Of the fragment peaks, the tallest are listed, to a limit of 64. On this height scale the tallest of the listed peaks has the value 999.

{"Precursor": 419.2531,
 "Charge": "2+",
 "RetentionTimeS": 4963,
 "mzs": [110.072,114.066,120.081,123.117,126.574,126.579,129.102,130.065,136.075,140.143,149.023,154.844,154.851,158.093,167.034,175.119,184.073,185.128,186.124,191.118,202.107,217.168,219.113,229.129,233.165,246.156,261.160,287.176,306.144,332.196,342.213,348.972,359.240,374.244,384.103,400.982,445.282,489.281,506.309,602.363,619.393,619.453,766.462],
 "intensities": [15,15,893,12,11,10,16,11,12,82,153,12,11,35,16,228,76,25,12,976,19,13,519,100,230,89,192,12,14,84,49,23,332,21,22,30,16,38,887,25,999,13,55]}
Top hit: AFLFIAR - very strong, 99%
Molecular formula: C42H64N10O8; Error: +0.9 ppm; Matched intensity: 90%; Bonds covered: 6 of 6; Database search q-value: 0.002; Species: Phaffia rhodozyma; Neutral mass: 836.492 Da; Residues the ladder does not order: none
Peak identities: {"y1 +R": 175.12, "y2 +A": 246.16, "y3 +I": 359.24, "y4 +F": 506.31, "y5 +L": 619.39, "y6 +F": 766.46, "b2 +AF": 219.11, "b3 +L": 332.20, "y1-NH3": 158.09, "y2-NH3": 229.13, "y3-NH3": 342.21, "y4-NH3": 489.28, "y5-NH3": 602.36, "a2": 191.12, "internal-IA": 185.13, "internal-FL-CO": 233.17, "internal-FL": 261.16, "internal-LFI": 374.24, "internal-LFIA": 445.28, "immonium F": 120.08}

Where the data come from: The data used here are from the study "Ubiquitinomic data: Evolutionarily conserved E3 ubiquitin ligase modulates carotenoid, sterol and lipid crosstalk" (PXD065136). Species sampled: Phaffia rhodozyma. Proteins were extracted from 12 h cultures in urea buffer, alkylated with iodoacetamide, digested with trypsin and desalted on C18. K-ε-GG peptides were enriched by antibody. Analysis used nanoLC C18 on a Q Exactive HF-X in positive mode, DDA top20 with HCD. Sample details: strain: CBS 6938; genotype: wild type; material: cells; time: 12 h culture; extract: K-ε-GG ubiquitin remnant peptide enrichment. Digestion: trypsin. Spectra were acquired by HCD fragmentation; the instrument was Q Exactive HF-X.